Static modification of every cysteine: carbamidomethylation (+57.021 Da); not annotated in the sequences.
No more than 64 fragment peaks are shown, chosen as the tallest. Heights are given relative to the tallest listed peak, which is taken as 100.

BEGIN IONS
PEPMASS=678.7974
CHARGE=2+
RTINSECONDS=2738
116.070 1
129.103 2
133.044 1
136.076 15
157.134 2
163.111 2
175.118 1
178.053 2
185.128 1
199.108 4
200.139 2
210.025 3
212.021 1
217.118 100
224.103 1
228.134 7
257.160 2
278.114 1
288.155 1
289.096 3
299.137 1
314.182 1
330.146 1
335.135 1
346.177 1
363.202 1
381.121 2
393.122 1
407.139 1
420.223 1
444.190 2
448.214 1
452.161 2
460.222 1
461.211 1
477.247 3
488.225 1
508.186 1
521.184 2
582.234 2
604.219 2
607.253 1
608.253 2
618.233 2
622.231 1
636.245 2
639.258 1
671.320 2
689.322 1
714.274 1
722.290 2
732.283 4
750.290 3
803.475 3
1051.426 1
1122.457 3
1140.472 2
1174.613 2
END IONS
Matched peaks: 217.12 is y2; 288.16 is y3; 228.13 is b3; 448.21 is b5; 689.32 is b8; 1140.47 is b12; 199.11 is y2-H2O; 671.32 is b8-H2O; 1051.43 is b11-H2O; 1122.46 is b12-H2O; 200.14 is a3; 420.22 is a5; 278.11 is YGG internal; 289.10 is CGA internal; 381.12 is YCG internal; 452.16 is YCGA internal; 508.19 is PSYC internal; 636.25 is PSYCGA internal; 133.04 is Imm-C(cam); 136.08 is Imm-Y
Sequence: GGLYGGPSYCGAPT - moderate, 80% or another sequence or form - very low, 20%
Observed mass: 1355.580 Da

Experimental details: The peptides come from proteins digested with trypsin. Fragmentation by HCD; spectra measured on Q Exactive.